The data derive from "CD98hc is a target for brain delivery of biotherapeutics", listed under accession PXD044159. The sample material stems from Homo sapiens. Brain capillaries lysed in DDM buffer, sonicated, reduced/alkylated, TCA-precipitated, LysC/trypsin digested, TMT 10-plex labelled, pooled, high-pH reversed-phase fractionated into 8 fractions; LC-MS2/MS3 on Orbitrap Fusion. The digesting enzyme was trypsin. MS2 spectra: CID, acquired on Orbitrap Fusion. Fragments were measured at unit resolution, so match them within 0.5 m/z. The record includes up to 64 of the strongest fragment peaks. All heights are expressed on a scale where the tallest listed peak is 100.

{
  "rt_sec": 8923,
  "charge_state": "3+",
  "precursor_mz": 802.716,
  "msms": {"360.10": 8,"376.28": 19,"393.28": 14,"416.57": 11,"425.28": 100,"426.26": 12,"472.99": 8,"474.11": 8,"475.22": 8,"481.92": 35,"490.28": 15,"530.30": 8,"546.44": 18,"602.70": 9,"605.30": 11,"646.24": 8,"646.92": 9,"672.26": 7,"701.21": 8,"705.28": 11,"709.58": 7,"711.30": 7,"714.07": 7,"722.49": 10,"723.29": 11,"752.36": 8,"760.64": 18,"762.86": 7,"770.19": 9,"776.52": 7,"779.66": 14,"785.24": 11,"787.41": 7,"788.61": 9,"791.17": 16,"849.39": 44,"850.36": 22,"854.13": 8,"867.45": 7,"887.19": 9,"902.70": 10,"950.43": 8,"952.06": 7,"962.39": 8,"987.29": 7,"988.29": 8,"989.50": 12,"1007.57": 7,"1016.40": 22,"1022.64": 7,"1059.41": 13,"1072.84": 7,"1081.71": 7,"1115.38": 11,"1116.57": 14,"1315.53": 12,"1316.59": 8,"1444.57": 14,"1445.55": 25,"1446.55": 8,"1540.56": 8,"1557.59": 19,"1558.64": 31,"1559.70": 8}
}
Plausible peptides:
1. EYFGGFGEVESIELPM(+15.99)DNK(+229.16) (good)
Molecular formula: C105[13C]4H161N22[15N]O36S | Theoretical neutral mass: 2405.1300 Da | Explained intensity: 53% | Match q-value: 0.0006 | Protein's organism: Homo sapiens | Precursor neutral mass: 2405.126 Da | Order taken from the database: E1-F6, G7-E8
Identified fragments: y1 at 376.28 | y2 at 490.28 | y3 at 605.30 | y4 at 752.36 | y5 at 849.39 | y5 2+ at 425.28 | y6 at 962.39 | y6 2+ at 481.92 | y7 2+ at 546.44 | y8 2+ at 602.70 | y9 2+ at 646.24 | y10 2+ at 711.30 | y11 2+ at 760.64 | b6 at 701.21 | b8 at 887.19 | b10 at 1115.38 | b12 at 1315.53 | b13 at 1444.57 | b13 2+ at 723.29 | b14 at 1557.59 | b14 2+ at 779.66 | b18 2+ at 1016.40 | y5 isotope at 850.36 | b12 isotope at 1316.59